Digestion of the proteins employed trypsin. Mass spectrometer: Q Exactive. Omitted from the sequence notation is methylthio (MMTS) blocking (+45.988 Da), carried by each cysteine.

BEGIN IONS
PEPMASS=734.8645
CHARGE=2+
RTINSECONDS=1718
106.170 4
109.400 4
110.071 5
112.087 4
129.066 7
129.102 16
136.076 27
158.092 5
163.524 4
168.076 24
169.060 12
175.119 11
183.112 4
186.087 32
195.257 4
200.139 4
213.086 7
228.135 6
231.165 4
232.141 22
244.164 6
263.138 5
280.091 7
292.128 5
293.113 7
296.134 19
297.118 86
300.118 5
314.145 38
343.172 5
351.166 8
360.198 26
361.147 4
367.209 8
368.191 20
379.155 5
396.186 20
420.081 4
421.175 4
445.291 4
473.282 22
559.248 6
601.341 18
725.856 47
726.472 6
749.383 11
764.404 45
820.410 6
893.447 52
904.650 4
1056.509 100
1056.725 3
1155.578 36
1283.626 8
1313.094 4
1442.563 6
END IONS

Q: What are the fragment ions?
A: y(1) +R (175.119); y(2) +G (232.141); y(3) +Q (360.198); y(4) +I (473.282); y(5) +Q (601.341); y(6) +Y (764.404); y(7) +E (893.447); y(8) +Y (1056.509); y(9) +V (1155.578); y(10) +Q (1283.626); b(2) +QG (186.087); b(3) +Q (314.145); y(3)-NH3 (343.172); b(2)-H2O (168.076); b(2)-NH3 (169.060); b(3)-H2O (296.134); b(3)-NH3 (297.118); b(4)-NH3 (396.186); b(5)-NH3 (559.248); a(2) (158.092); prec-H2O^2 (725.856); QV-CO internal (200.139); QV internal (228.135); VY internal (263.138); YQ internal (292.128); YE internal (293.113); imm(R-NH3) (112.087); imm(Y) (136.076)

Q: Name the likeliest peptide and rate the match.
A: QGQVYEYQIQGR, 99%

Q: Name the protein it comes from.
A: Vitellogenin-A1-like (LOC103523199, A0A3Q0JK51), residues 86 to 97 (not unique: other genes encoding it, 1).